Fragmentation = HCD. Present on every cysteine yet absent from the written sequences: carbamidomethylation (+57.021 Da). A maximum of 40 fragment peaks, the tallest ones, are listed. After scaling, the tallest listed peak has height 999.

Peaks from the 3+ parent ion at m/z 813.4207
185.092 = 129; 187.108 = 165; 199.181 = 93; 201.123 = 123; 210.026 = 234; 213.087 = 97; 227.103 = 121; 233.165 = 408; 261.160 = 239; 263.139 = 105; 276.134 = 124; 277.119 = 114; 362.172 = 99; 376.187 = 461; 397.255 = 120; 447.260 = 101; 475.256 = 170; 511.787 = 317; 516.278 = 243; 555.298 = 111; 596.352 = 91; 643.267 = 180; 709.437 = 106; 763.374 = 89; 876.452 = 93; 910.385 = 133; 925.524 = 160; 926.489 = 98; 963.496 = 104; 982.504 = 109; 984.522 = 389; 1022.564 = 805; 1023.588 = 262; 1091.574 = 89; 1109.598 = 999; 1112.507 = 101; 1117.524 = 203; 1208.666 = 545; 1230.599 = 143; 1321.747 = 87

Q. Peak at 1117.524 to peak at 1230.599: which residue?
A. With a residue mass of 113.084, leucine or isoleucine (L/I) matches the gap of 113.075.

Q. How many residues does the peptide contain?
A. It has 22 residues.

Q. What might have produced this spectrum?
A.
1) IFDVLDQDGNIVSPSEIQAHLK (99%)

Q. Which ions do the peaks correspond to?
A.
397.255 y3
596.352 y5
709.437 y6
1022.564 y9
511.787 y9^2
1109.598 y10
555.298 y10^2
1208.666 y11
1321.747 y12
982.504 y18^2
261.160 b2
376.187 b3
475.256 b4
1117.524 b10
1230.599 b11
233.165 a2
447.260 a4
185.092 int. SP
187.108 int. VS
362.172 int. FDV

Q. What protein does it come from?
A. Carnitine O-palmitoyltransferase 2, mitochondrial (CPT2, P23786), residues 253 to 274.

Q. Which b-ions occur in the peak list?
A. b2, b3, b4, b10 and b11.

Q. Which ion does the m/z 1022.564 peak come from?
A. The ion at m/z 1022.564 is y9, corresponding to the last 9 residues (PSEIQAHLK), charge 1+.